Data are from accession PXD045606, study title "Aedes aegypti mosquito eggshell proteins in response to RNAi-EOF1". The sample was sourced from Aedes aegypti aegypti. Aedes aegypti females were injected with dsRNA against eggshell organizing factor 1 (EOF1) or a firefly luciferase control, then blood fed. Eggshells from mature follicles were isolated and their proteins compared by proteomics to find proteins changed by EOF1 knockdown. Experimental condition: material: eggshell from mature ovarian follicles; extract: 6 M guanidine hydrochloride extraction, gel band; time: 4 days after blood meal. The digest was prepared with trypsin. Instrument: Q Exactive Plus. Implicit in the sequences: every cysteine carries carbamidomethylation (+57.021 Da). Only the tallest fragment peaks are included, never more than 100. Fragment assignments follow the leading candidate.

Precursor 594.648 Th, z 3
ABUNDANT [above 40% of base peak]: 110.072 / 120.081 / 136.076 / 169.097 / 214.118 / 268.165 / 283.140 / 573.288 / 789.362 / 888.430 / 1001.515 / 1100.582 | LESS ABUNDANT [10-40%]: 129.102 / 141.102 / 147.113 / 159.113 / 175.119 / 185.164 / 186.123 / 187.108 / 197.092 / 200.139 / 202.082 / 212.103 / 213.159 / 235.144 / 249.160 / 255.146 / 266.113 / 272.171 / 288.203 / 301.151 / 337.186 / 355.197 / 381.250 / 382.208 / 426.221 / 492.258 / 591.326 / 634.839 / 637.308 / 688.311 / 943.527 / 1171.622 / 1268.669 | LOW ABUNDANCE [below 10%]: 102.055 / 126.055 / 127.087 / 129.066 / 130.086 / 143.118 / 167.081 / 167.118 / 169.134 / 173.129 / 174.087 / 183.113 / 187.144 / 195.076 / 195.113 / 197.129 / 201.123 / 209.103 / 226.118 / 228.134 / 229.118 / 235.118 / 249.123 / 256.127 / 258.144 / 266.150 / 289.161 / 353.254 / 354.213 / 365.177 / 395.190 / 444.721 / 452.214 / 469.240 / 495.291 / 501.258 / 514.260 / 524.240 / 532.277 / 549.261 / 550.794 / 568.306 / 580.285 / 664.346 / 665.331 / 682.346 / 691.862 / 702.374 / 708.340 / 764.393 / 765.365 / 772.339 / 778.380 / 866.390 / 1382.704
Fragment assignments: 175.119 = y1, 289.161 = y2, 426.221 = y3, 573.288 = y4, 688.311 = y5, 789.362 = y6, 888.430 = y7, 444.721 = y7(2+), 1001.515 = y8, 501.258 = y8(2+), 1100.582 = y9, 550.794 = y9(2+), 1171.622 = y10, 1268.669 = y11, 634.839 = y11(2+), 1382.704 = y12, 691.862 = y12(2+), 214.118 = b2, 301.151 = b3, 514.260 = b5, 682.346 = b7, 772.339 = y6-NH3, 492.258 = y8-H2O(2+), 197.092 = b2-NH3, 283.140 = b3-H2O, 382.208 = b4-H2O, 664.346 = b7-H2O, 665.331 = b7-NH3, 764.393 = b8-NH3, 186.123 = a2, 141.102 = internal PA-CO, 159.113 = internal SV-CO, 169.097 = internal PA, 173.129 = internal VT-CO, 174.087 = internal NS-CO, 183.113 = internal VT-H2O, 185.164 = internal VI-CO, 187.108 = internal SV, 201.123 = internal VT, 202.082 = internal NS, 212.103 = internal NP, 213.159 = internal VI, 268.165 = internal PAV, 381.250 = internal PAVI, 110.072 = immonium H, 120.081 = immonium F
Call: VNSVNPAVIVTDFHNR [firm, 99%]
Mods: none | Elemental formula: C78H124N24O24 | Matched intensity: 69% | Backbone bonds with an ion: 14 of 15 | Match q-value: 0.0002 | Observed mass: 1780.922 Da | Residues whose order the peaks leave open: V1-N2